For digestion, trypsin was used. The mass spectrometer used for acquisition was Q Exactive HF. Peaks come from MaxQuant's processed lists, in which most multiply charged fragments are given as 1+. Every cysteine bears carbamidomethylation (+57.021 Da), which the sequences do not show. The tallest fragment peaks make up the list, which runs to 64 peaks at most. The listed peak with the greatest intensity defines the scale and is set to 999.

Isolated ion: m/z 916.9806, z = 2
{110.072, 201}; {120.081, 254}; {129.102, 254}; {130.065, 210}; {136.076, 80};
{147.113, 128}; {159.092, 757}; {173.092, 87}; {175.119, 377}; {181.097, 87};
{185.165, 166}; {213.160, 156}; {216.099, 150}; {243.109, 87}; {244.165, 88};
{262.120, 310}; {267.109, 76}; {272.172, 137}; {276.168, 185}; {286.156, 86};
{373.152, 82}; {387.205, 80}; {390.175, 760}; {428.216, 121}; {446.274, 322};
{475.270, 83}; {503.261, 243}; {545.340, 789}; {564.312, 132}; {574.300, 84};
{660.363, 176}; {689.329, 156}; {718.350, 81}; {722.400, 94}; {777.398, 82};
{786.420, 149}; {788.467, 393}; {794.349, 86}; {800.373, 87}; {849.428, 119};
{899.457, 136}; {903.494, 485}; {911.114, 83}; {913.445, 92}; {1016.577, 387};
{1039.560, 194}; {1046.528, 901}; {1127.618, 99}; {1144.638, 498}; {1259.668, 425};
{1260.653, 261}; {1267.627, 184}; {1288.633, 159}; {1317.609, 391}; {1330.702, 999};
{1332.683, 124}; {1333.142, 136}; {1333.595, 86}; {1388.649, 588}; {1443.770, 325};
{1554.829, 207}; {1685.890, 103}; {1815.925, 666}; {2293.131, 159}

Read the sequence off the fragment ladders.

Since the precursor at m/z 916.9806 has charge 2+, its neutral mass is 1831.947 Da.

Here is the y series, read from the C-terminus and starting from water plus a proton (19.018):
y1 175.119: +156.101 = R
y2 276.168: +101.049 = T
y4 446.274: +170.106 = perhaps A + V, or G + L/I (order unknown)
y5 545.340: +99.066 = V
y6 660.363: +115.023 = D
y7 788.467: +128.104 = K
y8 903.494: +115.027 = D
y9 1016.577: +113.083 = L/I
y10 1144.638: +128.061 = Q
y11 1259.668: +115.030 = D
y12 1330.702: +71.034 = A
y13 1443.770: +113.068 = L/I
y15 1685.890: +242.120 = perhaps E + L/I, or K + N, or N + Q (order unknown)
The last y ion falls 147.06 short of MH+, which corresponds to F

b ladder, starting at 1.007 for a proton, read from the N-terminus:
b2 262.120: +261.113 = perhaps F + N (order unknown)
b3 390.175: +128.055 = Q
b4 503.261: +113.086 = L/I
b5 574.300: +71.039 = A
b6 689.329: +115.029 = D
b ion 1288.633: +599.304 = a stretch of undetermined residues

Between the cleavages of b 262.120 and y 1685.890, by the precursor mass: 114.05 = N

Sequence with mass gaps: FNQLADQLDKDV[170.106 Da]TR. I and L are not distinguished.

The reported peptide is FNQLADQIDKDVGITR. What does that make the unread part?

Gap 170.106 -> GI (170.106)
Total: 1831.943 Da calculated, 1831.947 Da from the precursor.

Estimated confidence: confident, 99%
Assigned peaks: 1330.702 = y12; 545.340 = y5; 390.175 = b3; 1144.638 = y10; 903.494 = y8; 1259.668 = y11; 788.467 = y7; 1016.577 = y9; 175.119 = y1; 1443.770 = y13; 446.274 = y4; 262.120 = b2; 120.081 = imm F; 503.261 = b4; 1554.829 = y14-NH3; 276.168 = y2; 660.363 = y6; 1288.633 = b11; 689.329 = b6; 786.420 = y14++; 564.312 = y10-NH3++; 428.216 = QLAD internal; 1685.890 = y15; 1127.618 = y10-NH3; 722.400 = y13++; 913.445 = b8-NH3; 243.109 = NQ internal; 800.373 = b7-NH3; 574.300 = b5; 475.270 = a4; 373.152 = b3-NH3